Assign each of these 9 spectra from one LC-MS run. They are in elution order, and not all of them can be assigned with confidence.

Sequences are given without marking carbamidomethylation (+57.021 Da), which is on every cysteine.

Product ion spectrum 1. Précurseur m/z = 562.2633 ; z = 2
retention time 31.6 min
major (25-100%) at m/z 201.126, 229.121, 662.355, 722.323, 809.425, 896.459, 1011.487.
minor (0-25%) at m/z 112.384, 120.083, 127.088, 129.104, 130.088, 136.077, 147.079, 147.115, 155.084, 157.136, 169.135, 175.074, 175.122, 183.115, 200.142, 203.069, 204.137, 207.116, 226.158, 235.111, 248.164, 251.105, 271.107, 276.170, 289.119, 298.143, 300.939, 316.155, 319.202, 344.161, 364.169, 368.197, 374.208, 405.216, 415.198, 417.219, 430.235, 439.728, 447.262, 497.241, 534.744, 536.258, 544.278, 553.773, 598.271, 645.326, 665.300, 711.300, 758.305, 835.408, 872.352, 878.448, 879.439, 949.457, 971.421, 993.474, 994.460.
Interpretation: SSNLGEMETR
Estimated confidence: fairly confident
Precursor mass error: +12.9 ppm | Matched intensity: 15% | Cleavage: one end was not made by the enzyme | Residues whose order the peaks leave open: none
Assigned peaks: {"175.122": "y1", "276.170": "y2", "405.216": "y3", "536.258": "y4", "665.300": "y5", "722.323": "y6", "835.408": "y7", "949.457": "y8", "175.074": "b2", "289.119": "b3", "271.107": "b3-H2O", "147.079": "a2"}

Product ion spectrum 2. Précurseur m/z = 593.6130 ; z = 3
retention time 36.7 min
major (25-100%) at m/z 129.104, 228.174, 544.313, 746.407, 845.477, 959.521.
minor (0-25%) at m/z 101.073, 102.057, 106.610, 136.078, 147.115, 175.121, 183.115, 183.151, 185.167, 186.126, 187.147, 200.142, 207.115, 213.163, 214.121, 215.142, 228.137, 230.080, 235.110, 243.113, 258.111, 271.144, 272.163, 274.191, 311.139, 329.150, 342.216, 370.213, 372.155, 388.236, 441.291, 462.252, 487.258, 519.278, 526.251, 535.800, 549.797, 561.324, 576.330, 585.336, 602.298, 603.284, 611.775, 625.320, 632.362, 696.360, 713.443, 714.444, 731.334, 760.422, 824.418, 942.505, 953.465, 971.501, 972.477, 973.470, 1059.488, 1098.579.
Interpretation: not identified

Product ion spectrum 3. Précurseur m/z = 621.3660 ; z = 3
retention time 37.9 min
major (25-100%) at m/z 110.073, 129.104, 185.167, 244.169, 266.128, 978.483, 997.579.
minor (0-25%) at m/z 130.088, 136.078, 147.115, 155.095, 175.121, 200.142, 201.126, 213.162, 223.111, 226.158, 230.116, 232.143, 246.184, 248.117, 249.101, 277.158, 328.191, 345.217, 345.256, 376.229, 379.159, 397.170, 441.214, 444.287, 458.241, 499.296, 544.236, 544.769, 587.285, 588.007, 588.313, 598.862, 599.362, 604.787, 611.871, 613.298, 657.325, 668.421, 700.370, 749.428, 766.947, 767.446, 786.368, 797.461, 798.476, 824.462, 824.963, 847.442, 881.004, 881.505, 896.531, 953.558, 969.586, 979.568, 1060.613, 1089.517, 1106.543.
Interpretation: VLDSEKKPTIYQTIPK isolated at M+2
Estimated confidence: fairly confident
Matched intensity: 34% | Residues whose order the peaks leave open: S4-K7, P8-I10, Y11-I14
Assigned peaks: {"147.115": "y1", "244.169": "y2", "749.428": "y6", "1060.613": "y9", "766.947": "y13 2+", "824.462": "y14 2+", "881.004": "y15 2+", "213.162": "b2", "328.191": "b3", "129.104": "y1-H2O", "130.088": "y1-NH3", "226.158": "y2-H2O", "185.167": "a2", "136.078": "immonium Y", "767.446": "y13 2+ 13C", "824.963": "y14 2+ 13C", "881.505": "y15 2+ 13C"}

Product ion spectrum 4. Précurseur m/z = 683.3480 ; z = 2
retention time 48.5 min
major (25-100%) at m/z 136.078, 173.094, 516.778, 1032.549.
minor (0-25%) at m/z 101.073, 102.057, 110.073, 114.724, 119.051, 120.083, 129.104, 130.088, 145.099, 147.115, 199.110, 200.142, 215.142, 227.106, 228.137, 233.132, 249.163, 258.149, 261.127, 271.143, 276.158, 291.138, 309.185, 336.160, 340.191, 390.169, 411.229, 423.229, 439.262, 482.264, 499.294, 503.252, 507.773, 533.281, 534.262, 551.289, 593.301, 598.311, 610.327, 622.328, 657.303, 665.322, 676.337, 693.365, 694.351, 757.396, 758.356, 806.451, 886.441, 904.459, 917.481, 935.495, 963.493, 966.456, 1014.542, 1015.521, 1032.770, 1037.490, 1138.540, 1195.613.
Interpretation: TACPELAAQFEK isolated at M+1
Estimated confidence: fairly confident
Matched intensity: 63% | Residues whose order the peaks leave open: T1-A2
Assigned peaks: {"147.115": "y1", "276.158": "y2", "423.229": "y3", "551.289": "y4", "622.328": "y5", "693.365": "y6", "806.451": "y7", "935.495": "y8", "1032.549": "y9", "516.778": "y9 2+", "173.094": "b2", "129.104": "y1-H2O", "130.088": "y1-NH3", "258.149": "y2-H2O", "533.281": "y4-H2O", "534.262": "y4-NH3", "676.337": "y6-NH3", "917.481": "y8-H2O", "1014.542": "y9-H2O", "1015.521": "y9-NH3", "507.773": "y9-H2O 2+", "145.099": "a2", "199.110": "PE-CO internal", "227.106": "PE internal", "271.143": "AAQ internal", "340.191": "PEL internal", "411.229": "PELA internal", "482.264": "PELAA internal", "610.327": "PELAAQ internal", "101.073": "immonium Q", "102.057": "immonium E", "120.083": "immonium F"}

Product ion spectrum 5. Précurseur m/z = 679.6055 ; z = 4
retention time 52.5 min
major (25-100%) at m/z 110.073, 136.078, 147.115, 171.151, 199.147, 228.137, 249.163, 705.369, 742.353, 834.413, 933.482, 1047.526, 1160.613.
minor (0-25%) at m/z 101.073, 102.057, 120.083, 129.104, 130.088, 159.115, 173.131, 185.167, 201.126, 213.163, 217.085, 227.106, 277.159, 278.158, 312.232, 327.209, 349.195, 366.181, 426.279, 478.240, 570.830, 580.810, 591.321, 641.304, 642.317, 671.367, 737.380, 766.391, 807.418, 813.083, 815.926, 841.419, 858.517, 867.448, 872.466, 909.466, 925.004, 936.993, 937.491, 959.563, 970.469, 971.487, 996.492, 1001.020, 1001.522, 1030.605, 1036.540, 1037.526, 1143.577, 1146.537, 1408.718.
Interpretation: IYLDHAATSPVHPEVLEVTYEAMK isolated at M+2
Estimated confidence: confident
Matched intensity: 38% | Residues whose order the peaks leave open: I1-Y2, L3-H5, A7-H12, P13-E14
Assigned peaks: {"147.115": "y1", "278.158": "y2", "349.195": "y3", "478.240": "y4", "641.304": "y5", "742.353": "y6", "841.419": "y7", "970.469": "y8", "1408.718": "y12", "1001.020": "y18 2+", "1036.540": "y19 2+", "813.083": "y22 3+", "277.159": "b2", "766.391": "b14 2+", "815.926": "b15 2+", "872.466": "b16 2+", "936.993": "b17 2+", "129.104": "y1-H2O", "130.088": "y1-NH3", "867.448": "b8-H2O", "249.163": "a2", "366.181": "LDH internal", "102.057": "immonium E", "110.073": "immonium H", "136.078": "immonium Y", "937.491": "b17 2+ 13C", "1001.522": "y18 2+ 13C"}

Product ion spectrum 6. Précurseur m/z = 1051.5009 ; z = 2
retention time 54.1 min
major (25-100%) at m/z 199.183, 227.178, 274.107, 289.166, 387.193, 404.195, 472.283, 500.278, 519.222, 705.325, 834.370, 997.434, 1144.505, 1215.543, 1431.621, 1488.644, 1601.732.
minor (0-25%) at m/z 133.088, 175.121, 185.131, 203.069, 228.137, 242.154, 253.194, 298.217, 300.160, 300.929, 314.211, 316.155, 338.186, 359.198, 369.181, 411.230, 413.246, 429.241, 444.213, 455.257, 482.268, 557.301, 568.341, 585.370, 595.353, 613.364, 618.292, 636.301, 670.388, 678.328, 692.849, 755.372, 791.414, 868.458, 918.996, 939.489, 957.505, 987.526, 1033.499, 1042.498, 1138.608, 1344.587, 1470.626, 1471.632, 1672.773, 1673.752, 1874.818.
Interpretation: LISDALGSEAFYESVDDNR isolated at M+1
Estimated confidence: confident
Matched intensity: 85% | Residues whose order the peaks leave open: none
Assigned peaks: {"175.121": "y1", "289.166": "y2", "404.195": "y3", "519.222": "y4", "618.292": "y5", "705.325": "y6", "834.370": "y7", "997.434": "y8", "1144.505": "y9", "1215.543": "y10", "1344.587": "y11", "1431.621": "y12", "1488.644": "y13", "1601.732": "y14", "1672.773": "y15", "1874.818": "y17", "227.178": "b2", "314.211": "b3", "429.241": "b4", "500.278": "b5", "613.364": "b6", "670.388": "b7", "957.505": "b10", "1470.626": "y13-H2O", "411.230": "b4-H2O", "482.268": "b5-H2O", "595.353": "b6-H2O", "868.458": "b9-H2O", "939.489": "b10-H2O", "199.183": "a2", "472.283": "a5", "585.370": "a6", "1042.498": "precursor-NH3 2+", "185.131": "AL internal", "203.069": "SD internal", "242.154": "ALG internal", "274.107": "SDA internal", "300.160": "DAL internal", "316.155": "ISD internal", "387.193": "ISDA internal", "1471.632": "y13-H2O 13C"}

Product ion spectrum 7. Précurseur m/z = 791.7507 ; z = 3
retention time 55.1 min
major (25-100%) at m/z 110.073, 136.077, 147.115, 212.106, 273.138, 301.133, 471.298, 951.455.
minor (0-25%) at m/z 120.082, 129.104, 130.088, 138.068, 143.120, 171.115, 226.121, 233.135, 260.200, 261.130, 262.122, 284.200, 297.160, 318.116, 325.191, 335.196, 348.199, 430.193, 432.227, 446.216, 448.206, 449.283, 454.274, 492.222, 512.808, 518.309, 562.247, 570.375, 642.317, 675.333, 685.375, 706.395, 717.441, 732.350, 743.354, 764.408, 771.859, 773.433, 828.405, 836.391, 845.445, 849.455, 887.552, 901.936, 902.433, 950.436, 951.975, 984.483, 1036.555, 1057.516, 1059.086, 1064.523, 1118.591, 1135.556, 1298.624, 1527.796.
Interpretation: HYFNIGIATDTDHGLFVPNIK isolated at M+1
Estimated confidence: confident
Matched intensity: 72% | Residues whose order the peaks leave open: H1-Y2, A8-D12, P18-N19
Assigned peaks: {"147.115": "y1", "260.200": "y2", "471.298": "y4", "570.375": "y5", "717.441": "y6", "887.552": "y8", "512.808": "y9 2+", "1527.796": "y14", "764.408": "y14 2+", "849.455": "y16 2+", "1036.555": "y19 2+", "301.133": "b2", "448.206": "b3", "562.247": "b4", "675.333": "b5", "732.350": "b6", "845.445": "b7", "743.354": "b13 2+", "771.859": "b14 2+", "828.405": "b15 2+", "901.936": "b16 2+", "129.104": "y1-H2O", "130.088": "y1-NH3", "454.274": "y4-NH3", "430.193": "b3-H2O", "273.138": "a2", "143.120": "IG-CO internal", "171.115": "IG internal", "212.106": "PN internal", "262.122": "FN internal", "284.200": "IGI internal", "325.191": "PNI internal", "432.227": "FNIG internal", "110.073": "immonium H", "120.082": "immonium F", "136.077": "immonium Y", "902.433": "b16 2+ 13C"}

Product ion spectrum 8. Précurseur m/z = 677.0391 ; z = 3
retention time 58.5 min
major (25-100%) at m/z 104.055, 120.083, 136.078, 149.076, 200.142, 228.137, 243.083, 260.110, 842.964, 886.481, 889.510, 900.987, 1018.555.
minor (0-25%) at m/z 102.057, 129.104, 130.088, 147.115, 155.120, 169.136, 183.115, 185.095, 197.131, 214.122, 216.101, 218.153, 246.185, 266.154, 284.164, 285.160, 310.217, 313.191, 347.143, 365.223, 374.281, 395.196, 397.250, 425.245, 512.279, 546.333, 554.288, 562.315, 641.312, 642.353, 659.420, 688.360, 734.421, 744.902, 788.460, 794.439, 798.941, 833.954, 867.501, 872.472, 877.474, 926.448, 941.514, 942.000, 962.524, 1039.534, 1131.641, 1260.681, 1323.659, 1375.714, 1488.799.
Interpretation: NLGFEIARPNGAFYIFAK isolated at M+1
Estimated confidence: fairly confident
Matched intensity: 33% | Residues whose order the peaks leave open: N1-L2, I6-A7, R8-I15
Assigned peaks: {"147.115": "y1", "218.153": "y2", "365.223": "y3", "183.115": "y3 2+", "642.353": "y11 2+", "734.421": "y13 2+", "798.941": "y14 2+", "872.472": "y15 2+", "900.987": "y16 2+", "228.137": "b2", "285.160": "b3", "129.104": "y1-H2O", "130.088": "y1-NH3", "200.142": "a2", "102.057": "immonium E", "120.083": "immonium F", "136.078": "immonium Y"}

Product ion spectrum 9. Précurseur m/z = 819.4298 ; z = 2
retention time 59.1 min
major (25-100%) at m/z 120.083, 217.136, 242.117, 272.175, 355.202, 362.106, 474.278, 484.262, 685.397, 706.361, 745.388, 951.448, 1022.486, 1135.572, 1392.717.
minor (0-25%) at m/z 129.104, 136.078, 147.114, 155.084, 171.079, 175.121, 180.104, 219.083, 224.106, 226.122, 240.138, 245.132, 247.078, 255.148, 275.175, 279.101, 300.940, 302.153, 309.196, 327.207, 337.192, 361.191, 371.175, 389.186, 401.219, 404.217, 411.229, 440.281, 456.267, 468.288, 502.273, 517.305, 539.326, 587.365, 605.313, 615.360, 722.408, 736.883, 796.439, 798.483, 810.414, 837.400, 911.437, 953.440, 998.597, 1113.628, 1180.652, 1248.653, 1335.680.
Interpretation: FPGSIIANMTGFEPR isolated at M+1
Estimated confidence: confident
Matched intensity: 69% | Residues whose order the peaks leave open: G11-F12
Assigned peaks: {"175.121": "y1", "272.175": "y2", "401.219": "y3", "605.313": "y5", "706.361": "y6", "837.400": "y7", "951.448": "y8", "1022.486": "y9", "1135.572": "y10", "1248.653": "y11", "1335.680": "y12", "1392.717": "y13", "745.388": "y14 2+", "245.132": "b2", "302.153": "b3", "389.186": "b4", "502.273": "b5", "615.360": "b6", "255.148": "y2-NH3", "371.175": "b4-H2O", "484.262": "b5-H2O", "217.136": "a2", "361.191": "a4", "474.278": "a5", "587.365": "a6", "810.414": "precursor-NH3 2+", "155.084": "PG internal", "224.106": "PGS-H2O internal", "242.117": "PGS internal", "355.202": "PGSI internal", "468.288": "PGSII internal", "539.326": "PGSIIA internal", "120.083": "immonium F"}

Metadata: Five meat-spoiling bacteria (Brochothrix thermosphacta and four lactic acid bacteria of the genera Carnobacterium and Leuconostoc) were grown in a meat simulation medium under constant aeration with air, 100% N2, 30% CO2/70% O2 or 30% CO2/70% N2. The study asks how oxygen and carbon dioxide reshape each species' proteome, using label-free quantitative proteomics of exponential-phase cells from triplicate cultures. Conditions of this sample: material: bacterial cells; medium: meat simulation medium; time: exponential growth phase. The protein sample was treated with trypsin for digestion. Setup: Q Exactive HF-X, HCD.